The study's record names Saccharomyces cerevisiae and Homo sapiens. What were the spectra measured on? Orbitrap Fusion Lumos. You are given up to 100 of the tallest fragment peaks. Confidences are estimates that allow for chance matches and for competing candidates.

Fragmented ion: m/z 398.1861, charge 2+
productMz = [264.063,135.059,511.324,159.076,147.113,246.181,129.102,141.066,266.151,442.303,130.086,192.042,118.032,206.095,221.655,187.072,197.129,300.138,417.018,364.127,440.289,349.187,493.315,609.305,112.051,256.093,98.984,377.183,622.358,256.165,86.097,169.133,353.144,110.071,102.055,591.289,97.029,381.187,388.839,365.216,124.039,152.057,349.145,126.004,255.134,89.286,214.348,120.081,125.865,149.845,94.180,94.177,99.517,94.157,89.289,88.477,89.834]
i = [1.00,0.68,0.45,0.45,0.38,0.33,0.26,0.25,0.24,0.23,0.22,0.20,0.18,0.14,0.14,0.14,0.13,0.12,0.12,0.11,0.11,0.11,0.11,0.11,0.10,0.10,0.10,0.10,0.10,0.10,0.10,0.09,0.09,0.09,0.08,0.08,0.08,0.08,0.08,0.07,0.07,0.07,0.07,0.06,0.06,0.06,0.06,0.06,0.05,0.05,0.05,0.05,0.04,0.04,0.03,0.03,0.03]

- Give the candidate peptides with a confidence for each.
  GES[Phospho]PVVK, 0.99

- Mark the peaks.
  147.113 y_1+ +K; 246.181 y_2+ +V; 442.303 y_4+ +PV; 221.655 y_4++; 609.305 y_5+ +S[Phospho]; 187.072 b_2+ +GE; 129.102 y_1-H2O+; 130.086 y_1-NH3+; 511.324 y_5-H3PO4+; 591.289 y_5-H2O+; 256.165 y_5-H3PO4++; 256.093 b_3-H3PO4+; 353.144 b_4-H3PO4+; 159.076 a_2+; 364.127 S[Phospho]PV internal; 102.055 immonium E

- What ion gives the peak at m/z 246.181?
  m/z: 246.181 | Ion: y_2+ | Description: the last 2 residues (VK), charge 1+

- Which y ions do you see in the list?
  y1, y2, y4 and y5.

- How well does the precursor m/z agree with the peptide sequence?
  m/z calculated: 398.1860. Resulting error: +0.1 ppm.